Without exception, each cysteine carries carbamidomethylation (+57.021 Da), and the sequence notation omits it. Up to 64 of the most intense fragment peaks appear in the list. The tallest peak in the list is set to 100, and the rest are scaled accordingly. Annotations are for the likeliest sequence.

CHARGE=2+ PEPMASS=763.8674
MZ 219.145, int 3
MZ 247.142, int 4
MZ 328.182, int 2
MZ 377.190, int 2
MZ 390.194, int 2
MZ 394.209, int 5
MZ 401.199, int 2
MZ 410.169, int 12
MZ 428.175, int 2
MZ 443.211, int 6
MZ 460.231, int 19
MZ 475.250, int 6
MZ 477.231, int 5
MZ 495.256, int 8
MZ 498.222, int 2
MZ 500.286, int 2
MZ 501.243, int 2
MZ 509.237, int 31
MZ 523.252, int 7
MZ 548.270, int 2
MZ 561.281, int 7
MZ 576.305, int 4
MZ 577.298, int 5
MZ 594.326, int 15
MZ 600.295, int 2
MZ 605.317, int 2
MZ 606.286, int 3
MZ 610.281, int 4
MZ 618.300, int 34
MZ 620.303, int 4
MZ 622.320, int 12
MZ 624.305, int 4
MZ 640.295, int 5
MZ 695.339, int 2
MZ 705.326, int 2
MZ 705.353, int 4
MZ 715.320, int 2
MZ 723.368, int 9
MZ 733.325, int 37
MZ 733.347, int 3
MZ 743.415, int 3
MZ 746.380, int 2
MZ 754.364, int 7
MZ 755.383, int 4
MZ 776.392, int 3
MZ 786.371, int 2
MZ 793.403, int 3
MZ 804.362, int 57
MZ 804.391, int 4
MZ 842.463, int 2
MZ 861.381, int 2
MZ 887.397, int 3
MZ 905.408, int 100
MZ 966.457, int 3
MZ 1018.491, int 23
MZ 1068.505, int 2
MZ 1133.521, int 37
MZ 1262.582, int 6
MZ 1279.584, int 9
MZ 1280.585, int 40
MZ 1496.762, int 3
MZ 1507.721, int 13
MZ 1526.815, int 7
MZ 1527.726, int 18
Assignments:
  460.231 y4
  561.281 y5 +T
  618.300 y6 +G
  733.325 y7 +D
  804.362 y8 +A
  905.408 y9 +T
  1018.491 y10 +I
  1133.521 y11 +D
  1280.585 y12 +F
  247.142 b2 +VF
  394.209 b3 +F
  509.237 b4 +D
  622.320 b5 +I
  723.368 b6 +T
  966.457 b9 +ADG
  600.295 y6-H2O
  715.320 y7-H2O
  887.397 y9-H2O
  1262.582 y12-H2O
  705.326 y13-H2O++
  705.353 b6-H2O
  776.392 b7-H2O
  219.145 a2
  594.326 a5
  401.199 int DITA
  410.169 int FFD
  477.231 int FDIT
  523.252 int FFDI
Hits:
#1 VFFDITADGTPMGR: confident, 99%
Mods: none | Monoisotopic mass: 1525.7235 Da | Cleavages seen: 9 of 13 | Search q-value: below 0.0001 | From protein: Peptidyl-prolyl cis-trans isomerase (ppiaa, A0A8C9X190) | Neutral mass: 1525.720 Da

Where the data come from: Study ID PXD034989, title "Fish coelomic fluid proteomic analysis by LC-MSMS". The proteins were cleaved with trypsin. The experiment used timsTOF Pro as its mass spectrometer.